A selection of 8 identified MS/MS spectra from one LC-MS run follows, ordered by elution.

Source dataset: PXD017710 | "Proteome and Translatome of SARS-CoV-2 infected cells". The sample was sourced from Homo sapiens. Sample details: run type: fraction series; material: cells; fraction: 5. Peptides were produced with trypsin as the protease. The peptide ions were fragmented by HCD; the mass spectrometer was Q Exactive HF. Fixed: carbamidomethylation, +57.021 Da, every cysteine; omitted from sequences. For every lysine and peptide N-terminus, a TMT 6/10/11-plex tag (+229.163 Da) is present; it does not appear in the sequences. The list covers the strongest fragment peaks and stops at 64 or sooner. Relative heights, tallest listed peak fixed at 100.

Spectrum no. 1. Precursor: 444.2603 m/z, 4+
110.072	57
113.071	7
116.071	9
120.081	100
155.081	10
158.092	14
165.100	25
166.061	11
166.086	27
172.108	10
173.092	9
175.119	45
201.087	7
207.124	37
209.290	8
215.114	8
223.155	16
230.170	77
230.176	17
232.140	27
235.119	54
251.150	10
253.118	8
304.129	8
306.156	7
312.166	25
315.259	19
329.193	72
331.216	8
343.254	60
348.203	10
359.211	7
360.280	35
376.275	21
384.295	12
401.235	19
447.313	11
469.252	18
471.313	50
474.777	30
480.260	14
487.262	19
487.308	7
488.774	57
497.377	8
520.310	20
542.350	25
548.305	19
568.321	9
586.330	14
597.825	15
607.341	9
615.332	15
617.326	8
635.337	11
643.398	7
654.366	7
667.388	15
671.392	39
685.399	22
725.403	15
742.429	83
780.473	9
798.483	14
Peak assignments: 175.119 (y1) | 232.140 (y2) | 329.193 (y3) | 165.100 (y3 2+) | 487.262 (y5) | 586.330 (y6) | 685.399 (y7) | 798.483 (y8) | 343.254 (b1) | 471.313 (b2) | 542.350 (b3) | 671.392 (b4) | 742.429 (b5) | 488.774 (b7 2+) | 158.092 (y1-NH3) | 215.114 (y2-NH3) | 312.166 (y3-NH3) | 469.252 (y5-H2O) | 568.321 (y6-H2O) | 667.388 (y7-H2O) | 780.473 (y8-H2O) | 654.366 (b4-NH3) | 725.403 (b5-NH3) | 480.260 (b7-NH3 2+) | 315.259 (a1) | 643.398 (a4) | 155.081 (int(PG)) | 173.092 (int(AE-CO)) | 201.087 (int(AE)) | 207.124 (int(PH-CO)) | 223.155 (int(HI-CO)) | 235.119 (int(PH)) | 251.150 (int(HI)) | 306.156 (int(APH)) | 348.203 (int(PHI)) | 110.072 (immonium H) | 230.170 (cleaved tag)
Potential peptides:
1) LQAEAPHIVVGTPGR, 0.99
Modifications: only the fixed ones; Intensity explained: 69%

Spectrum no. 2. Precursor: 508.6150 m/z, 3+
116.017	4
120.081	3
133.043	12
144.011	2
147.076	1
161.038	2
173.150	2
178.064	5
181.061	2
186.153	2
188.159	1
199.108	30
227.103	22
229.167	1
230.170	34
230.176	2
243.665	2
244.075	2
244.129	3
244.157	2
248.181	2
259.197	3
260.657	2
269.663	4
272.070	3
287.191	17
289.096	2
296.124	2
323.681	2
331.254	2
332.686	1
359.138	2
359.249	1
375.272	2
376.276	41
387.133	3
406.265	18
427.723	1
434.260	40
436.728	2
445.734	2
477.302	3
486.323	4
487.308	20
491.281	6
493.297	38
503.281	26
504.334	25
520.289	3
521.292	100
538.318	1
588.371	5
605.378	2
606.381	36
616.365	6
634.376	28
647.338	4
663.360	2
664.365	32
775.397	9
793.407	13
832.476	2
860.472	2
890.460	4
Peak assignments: 376.276 (y1) | 504.334 (y2) | 664.365 (y3) | 332.686 (y3 2+) | 793.407 (y4) | 890.460 (y5) | 445.734 (y5 2+) | 287.191 (b1) | 434.260 (b2) | 521.292 (b3) | 634.376 (b4) | 860.472 (b6) | 359.249 (y1-NH3) | 486.323 (y2-H2O) | 487.308 (y2-NH3) | 244.157 (y2-NH3 2+) | 647.338 (y3-NH3) | 775.397 (y4-H2O) | 436.728 (y5-H2O 2+) | 503.281 (b3-H2O) | 616.365 (b4-H2O) | 259.197 (a1) | 406.265 (a2) | 493.297 (a3) | 606.381 (a4) | 832.476 (a6) | 199.108 (int(PE-CO)) | 227.103 (int(PE)) | 289.096 (int(CQ)) | 387.133 (int(PEC)) | 120.081 (immonium F) | 133.043 (immonium C(cam)) | 230.170 (cleaved tag)
Potential peptides:
1) GFSIPECQK, 0.99
Modifications: only the fixed ones; Intensity explained: 89%

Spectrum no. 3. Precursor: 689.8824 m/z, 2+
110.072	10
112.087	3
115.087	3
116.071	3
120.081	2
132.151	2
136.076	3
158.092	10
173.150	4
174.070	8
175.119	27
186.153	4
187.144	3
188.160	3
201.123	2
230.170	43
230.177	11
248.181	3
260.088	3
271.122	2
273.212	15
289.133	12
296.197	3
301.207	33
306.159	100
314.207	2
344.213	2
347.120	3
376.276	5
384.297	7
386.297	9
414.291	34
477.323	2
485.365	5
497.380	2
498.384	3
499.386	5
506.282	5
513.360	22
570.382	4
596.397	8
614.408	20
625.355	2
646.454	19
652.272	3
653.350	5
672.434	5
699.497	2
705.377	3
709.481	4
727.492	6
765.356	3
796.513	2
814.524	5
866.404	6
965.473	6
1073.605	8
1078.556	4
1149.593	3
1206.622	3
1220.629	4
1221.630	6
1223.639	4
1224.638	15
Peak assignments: 175.119 (y1) | 306.159 (y2) | 652.272 (y6) | 765.356 (y7) | 866.404 (y8) | 965.473 (y9) | 1078.556 (y10) | 301.207 (b1) | 414.291 (b2) | 513.360 (b3) | 614.408 (b4) | 727.492 (b5) | 814.524 (b6) | 1073.605 (b9) | 158.092 (y1-NH3) | 289.133 (y2-NH3) | 596.397 (b4-H2O) | 709.481 (b5-H2O) | 796.513 (b6-H2O) | 273.212 (a1) | 386.297 (a2) | 485.365 (a3) | 699.497 (a5) | 201.123 (int(VT)) | 260.088 (int(SGD)) | 296.197 (int(LVT-H2O)) | 314.207 (int(LVT)) | 347.120 (int(SSGD)) | 112.087 (immonium R-NH3) | 230.170 (cleaved tag)
Potential peptides:
1) ALVTLSSGDMR, 0.99
Modifications: only the fixed ones; Intensity explained: 71%

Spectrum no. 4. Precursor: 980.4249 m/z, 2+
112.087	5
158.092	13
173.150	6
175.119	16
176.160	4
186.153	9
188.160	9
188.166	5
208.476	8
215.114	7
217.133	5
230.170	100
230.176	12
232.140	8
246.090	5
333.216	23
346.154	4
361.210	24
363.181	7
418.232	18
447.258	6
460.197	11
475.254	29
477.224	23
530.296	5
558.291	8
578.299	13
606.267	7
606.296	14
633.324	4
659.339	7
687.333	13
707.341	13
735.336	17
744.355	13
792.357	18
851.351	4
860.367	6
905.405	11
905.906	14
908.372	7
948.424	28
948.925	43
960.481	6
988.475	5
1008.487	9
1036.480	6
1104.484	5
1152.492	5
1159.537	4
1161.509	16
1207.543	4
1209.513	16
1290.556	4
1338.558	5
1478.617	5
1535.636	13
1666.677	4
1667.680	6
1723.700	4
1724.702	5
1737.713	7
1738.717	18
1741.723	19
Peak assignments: 175.119 (y1) | 232.140 (y2) | 363.181 (y3) | 477.224 (y4) | 606.267 (y5) | 851.351 (y8) | 908.372 (y9) | 1152.492 (y11) | 1209.513 (y12) | 1338.558 (y13) | 361.210 (b1) | 418.232 (b2) | 475.254 (b3) | 905.405 (b7) | 158.092 (y1-NH3) | 215.114 (y2-NH3) | 346.154 (y3-NH3) | 460.197 (y4-NH3) | 1478.617 (y15-CH4SO) | 1535.636 (y16-CH4SO) | 558.291 (b4-CH4SO) | 687.333 (b5-CH4SO) | 744.355 (b6-CH4SO) | 988.475 (b8-CH4SO) | 1159.537 (b11-CH4SO) | 333.216 (a1) | 447.258 (a3) | 948.424 (precursor-CH4SO 2+) | 246.090 (int(GGM)) | 112.087 (immonium R-NH3) | 230.170 (cleaved tag) | 948.925 (precursor-CH4SO 2+ isotope)
Potential peptides:
1) MGGM[Oxidation]EGPFGGGMENMGR, 0.85
2) MGGMEGPFGGGM[Oxidation]ENMGR, 0.10
Modifications: oxidation on M4; Intensity explained: 63%

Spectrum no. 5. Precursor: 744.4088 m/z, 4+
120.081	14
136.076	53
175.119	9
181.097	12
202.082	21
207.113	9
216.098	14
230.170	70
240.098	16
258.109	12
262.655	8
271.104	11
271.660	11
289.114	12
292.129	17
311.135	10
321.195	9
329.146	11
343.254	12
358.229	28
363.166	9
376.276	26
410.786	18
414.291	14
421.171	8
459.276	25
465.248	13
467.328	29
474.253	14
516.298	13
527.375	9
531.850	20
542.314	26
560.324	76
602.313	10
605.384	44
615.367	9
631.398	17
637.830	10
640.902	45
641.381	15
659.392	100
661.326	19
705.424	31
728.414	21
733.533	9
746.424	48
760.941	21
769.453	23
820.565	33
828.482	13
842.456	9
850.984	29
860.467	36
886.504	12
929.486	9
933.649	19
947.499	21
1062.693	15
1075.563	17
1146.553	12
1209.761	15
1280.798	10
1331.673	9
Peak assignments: 376.276 (y1) | 733.533 (y2) | 820.565 (y3) | 410.786 (y3 2+) | 933.649 (y4) | 467.328 (y4 2+) | 1062.693 (y5) | 531.850 (y5 2+) | 1209.761 (y6) | 605.384 (y6 2+) | 1280.798 (y7) | 640.902 (y7 2+) | 705.424 (y8 2+) | 769.453 (y9 2+) | 850.984 (y10 2+) | 886.504 (y11 2+) | 358.229 (b1) | 459.276 (b2) | 560.324 (b3) | 659.392 (b4) | 746.424 (b5) | 860.467 (b6) | 947.499 (b7) | 1075.563 (b8) | 760.941 (y9-NH3 2+) | 542.314 (b3-H2O) | 641.381 (b4-H2O) | 728.414 (b5-H2O) | 842.456 (b6-H2O) | 929.486 (b7-H2O) | 631.398 (a4) | 202.082 (int(SN)) | 216.098 (int(SQ)) | 240.098 (int(QE-H2O)) | 258.109 (int(QE)) | 271.104 (int(SNS-H2O)) | 289.114 (int(SNS)) | 292.129 (int(YQ)) | 311.135 (int(QEA-H2O)) | 329.146 (int(QEA)) | 363.166 (int(QAY)) | 421.171 (int(YQE)) | 120.081 (immonium F) | 136.076 (immonium Y) | 230.170 (cleaved tag)
Potential peptides:
1) QTTVSNSQQAYQEAFEISKK, 0.99
Modifications: only the fixed ones; Intensity explained: 84%
Looks chimeric with: LAIWDTAGQER (2+), giving 175.119 (y1) | 414.291 (b2) | 527.375 (b3) | 661.326 (y6) | 828.482 (b5) | 1146.553 (y10)

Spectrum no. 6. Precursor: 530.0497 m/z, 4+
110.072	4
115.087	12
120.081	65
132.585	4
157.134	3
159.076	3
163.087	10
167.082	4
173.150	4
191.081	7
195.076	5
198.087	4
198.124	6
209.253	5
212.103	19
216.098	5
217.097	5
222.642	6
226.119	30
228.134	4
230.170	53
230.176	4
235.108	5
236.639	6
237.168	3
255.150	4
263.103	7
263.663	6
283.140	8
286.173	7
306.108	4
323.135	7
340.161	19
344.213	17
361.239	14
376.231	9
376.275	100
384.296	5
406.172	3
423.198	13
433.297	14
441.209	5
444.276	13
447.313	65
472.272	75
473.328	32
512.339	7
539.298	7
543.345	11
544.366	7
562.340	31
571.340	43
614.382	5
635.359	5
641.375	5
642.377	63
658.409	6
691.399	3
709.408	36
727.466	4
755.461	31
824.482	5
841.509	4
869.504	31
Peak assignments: 376.275 (y1) | 447.313 (y2) | 562.340 (y3) | 709.408 (y4) | 344.213 (b1) | 472.272 (b2) | 571.340 (b3) | 642.377 (b4) | 755.461 (b5) | 869.504 (b6) | 691.399 (y4-H2O) | 444.276 (a2) | 543.345 (a3) | 614.382 (a4) | 727.466 (a5) | 841.509 (a6) | 198.087 (int(NT-H2O)) | 198.124 (int(PQ-CO)) | 212.103 (int(NP)) | 216.098 (int(NT)) | 226.119 (int(PQ)) | 228.134 (int(QV)) | 235.108 (int(FD-CO)) | 263.103 (int(FD)) | 340.161 (int(NPQ)) | 441.209 (int(PQNT)) | 120.081 (immonium F) | 230.170 (cleaved tag)
Potential peptides:
1) NQVALNPQNTVFDAK, 0.99
Modifications: only the fixed ones; Intensity explained: 75%

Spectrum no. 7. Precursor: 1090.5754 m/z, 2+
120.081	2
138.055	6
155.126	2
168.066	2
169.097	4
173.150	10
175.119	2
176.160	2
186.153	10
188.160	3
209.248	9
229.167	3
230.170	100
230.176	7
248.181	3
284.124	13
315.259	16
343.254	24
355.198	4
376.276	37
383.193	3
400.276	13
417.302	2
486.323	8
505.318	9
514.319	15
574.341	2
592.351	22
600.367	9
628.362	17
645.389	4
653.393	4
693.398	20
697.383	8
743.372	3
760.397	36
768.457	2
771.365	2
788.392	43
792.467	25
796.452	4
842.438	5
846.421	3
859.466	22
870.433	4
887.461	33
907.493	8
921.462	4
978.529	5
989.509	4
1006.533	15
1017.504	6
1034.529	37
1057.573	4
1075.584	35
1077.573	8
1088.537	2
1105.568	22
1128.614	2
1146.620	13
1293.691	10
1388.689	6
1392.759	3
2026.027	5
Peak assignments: 376.276 (y1) | 505.318 (y2) | 592.351 (y3) | 693.398 (y4) | 792.467 (y5) | 907.493 (y6) | 978.529 (y7) | 1075.584 (y8) | 1146.620 (y9) | 1293.691 (y10) | 1392.759 (y11) | 343.254 (b1) | 400.276 (b2) | 514.319 (b3) | 628.362 (b4) | 788.392 (b5) | 887.461 (b6) | 1034.529 (b7) | 1105.568 (b8) | 1388.689 (b11) | 574.341 (y3-H2O) | 1057.573 (y8-H2O) | 1128.614 (y9-H2O) | 771.365 (b5-NH3) | 870.433 (b6-NH3) | 1017.504 (b7-NH3) | 1088.537 (b8-NH3) | 315.259 (a1) | 486.323 (a3) | 600.367 (a4) | 760.397 (a5) | 859.466 (a6) | 1006.533 (a7) | 1077.573 (a8) | 169.097 (int(AP)) | 284.124 (int(PAD)) | 383.193 (int(PADV)) | 120.081 (immonium F) | 230.170 (cleaved tag)
Potential peptides:
1) LGNNCVFAPADVTSEK, 0.99
Modifications: only the fixed ones; Intensity explained: 85%

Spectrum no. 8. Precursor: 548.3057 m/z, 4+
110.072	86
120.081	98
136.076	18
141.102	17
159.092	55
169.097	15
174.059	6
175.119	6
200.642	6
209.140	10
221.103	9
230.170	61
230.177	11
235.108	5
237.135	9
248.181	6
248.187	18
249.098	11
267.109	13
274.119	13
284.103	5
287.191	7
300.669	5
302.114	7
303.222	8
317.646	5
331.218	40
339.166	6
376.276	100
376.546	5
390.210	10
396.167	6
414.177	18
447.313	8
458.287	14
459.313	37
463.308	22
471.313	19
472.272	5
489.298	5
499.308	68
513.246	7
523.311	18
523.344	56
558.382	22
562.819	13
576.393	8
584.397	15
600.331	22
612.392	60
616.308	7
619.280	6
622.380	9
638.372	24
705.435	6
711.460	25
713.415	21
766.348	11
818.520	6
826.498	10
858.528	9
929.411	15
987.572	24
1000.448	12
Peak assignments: 376.276 (y1) | 523.344 (y2) | 638.372 (y3) | 331.218 (b1) | 499.308 (b3) | 612.392 (b4) | 711.460 (b5) | 858.528 (b6) | 987.572 (b7) | 562.819 (b8 2+) | 303.222 (a1) | 471.313 (a3) | 584.397 (a4) | 141.102 (int(PA-CO)) | 169.097 (int(PA)) | 209.140 (int(HV-CO)) | 237.135 (int(HV)) | 249.098 (int(EH-H2O)) | 267.109 (int(EH)) | 396.167 (int(FEH-H2O)) | 414.177 (int(FEH)) | 513.246 (int(VFEH)) | 110.072 (immonium H) | 120.081 (immonium F) | 230.170 (cleaved tag)
Potential peptides:
1) TPALVFEHVNNTDFK, 0.99
Modifications: only the fixed ones; Intensity explained: 64%